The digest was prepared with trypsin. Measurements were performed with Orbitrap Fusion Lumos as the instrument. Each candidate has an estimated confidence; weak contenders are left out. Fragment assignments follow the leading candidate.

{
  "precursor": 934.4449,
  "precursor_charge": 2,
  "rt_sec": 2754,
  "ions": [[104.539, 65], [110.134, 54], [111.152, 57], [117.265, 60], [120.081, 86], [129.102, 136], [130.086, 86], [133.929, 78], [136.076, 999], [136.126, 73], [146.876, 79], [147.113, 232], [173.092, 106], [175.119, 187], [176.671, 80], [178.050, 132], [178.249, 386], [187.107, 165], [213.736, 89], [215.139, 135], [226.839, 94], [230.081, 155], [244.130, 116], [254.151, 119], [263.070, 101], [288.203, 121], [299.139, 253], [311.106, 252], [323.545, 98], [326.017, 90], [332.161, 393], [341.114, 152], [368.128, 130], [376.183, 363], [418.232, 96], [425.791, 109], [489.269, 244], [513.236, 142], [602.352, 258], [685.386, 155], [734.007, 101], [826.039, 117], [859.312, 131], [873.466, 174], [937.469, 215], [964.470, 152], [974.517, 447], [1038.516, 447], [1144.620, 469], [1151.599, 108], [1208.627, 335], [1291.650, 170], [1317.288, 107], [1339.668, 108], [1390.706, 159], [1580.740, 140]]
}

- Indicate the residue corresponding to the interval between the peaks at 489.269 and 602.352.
  Gap: 113.083 | Match: leucine or isoleucine (L/I) | Residue mass: 113.084

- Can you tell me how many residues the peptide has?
  It has 17 residues.

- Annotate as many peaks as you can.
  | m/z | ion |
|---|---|
| 136.076 | imm(Y) |
| 1144.620 | y12-CH4SO |
| 1038.516 | y10 |
| 974.517 | y10-CH4SO |
| 332.161 | b3-H2O |
| 376.183 | y4 |
| 1208.627 | y12 |
| 602.352 | y6 |
| 311.106 | int(YM(ox)) |
| 489.269 | y5 |
| 147.113 | y1 |
| 937.469 | y9 |
| 873.466 | y9-CH4SO |
| 187.107 | b2 |
| 685.386 | y7-CH4SO |
| 513.236 | b4 |
| 129.102 | y1-H2O |
| 215.139 | int(LT) |
| 368.128 | int(YM(ox)G) |
| 244.130 | y2-H2O |
| 1151.599 | y11 |
| 130.086 | y1-NH3 |

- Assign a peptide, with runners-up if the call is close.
  VSYYM(ox)GLTSTM(ox)LLGGDK
Estimated confidence: near certain
Close rivals: nothing close

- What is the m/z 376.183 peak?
  The peak at m/z 376.183 is the ion y4, which here means the last 4 residues (GGDK), charge 1+.